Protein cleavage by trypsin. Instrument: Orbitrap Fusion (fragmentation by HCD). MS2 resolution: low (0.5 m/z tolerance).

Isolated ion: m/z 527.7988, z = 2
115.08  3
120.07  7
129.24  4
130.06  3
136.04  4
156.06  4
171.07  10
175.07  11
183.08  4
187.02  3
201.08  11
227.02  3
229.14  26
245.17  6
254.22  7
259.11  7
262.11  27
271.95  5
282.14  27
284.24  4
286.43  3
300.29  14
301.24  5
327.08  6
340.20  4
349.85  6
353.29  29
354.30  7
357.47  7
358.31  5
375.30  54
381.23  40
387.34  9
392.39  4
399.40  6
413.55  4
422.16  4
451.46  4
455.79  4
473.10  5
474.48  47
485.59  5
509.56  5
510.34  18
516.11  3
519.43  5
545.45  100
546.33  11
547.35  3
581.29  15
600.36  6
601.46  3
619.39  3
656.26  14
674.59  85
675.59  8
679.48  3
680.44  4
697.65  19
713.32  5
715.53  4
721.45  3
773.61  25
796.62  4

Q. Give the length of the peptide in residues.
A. Its length is 10 residues.

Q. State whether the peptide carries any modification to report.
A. Yes, record cyclisation to pyroglutamate on the N-terminus.

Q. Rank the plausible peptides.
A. (pyro)-QAVVEAVLSR
Match confidence: 99%

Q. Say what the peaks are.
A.
545.45	y5
674.59	y6
375.30	y3
474.48	y4
381.23	b4
353.29	a4
262.11	y2
282.14	b3
773.61	y7
510.34	b5
581.29	b6
175.07	y1
546.33	y5 isotope
387.34	y7(2+)
675.59	y6 isotope
254.22	a3
245.17	y2-NH3
680.44	b7
183.08	b2

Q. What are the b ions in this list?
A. b2, b3, b4, b5, b6 and b7.

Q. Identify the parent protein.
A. Apolipoprotein A1/A4/E (TK0001_0848, A0A2N9AJV8), residues 2410 to 2419; it is shared, with other genes numbering 1.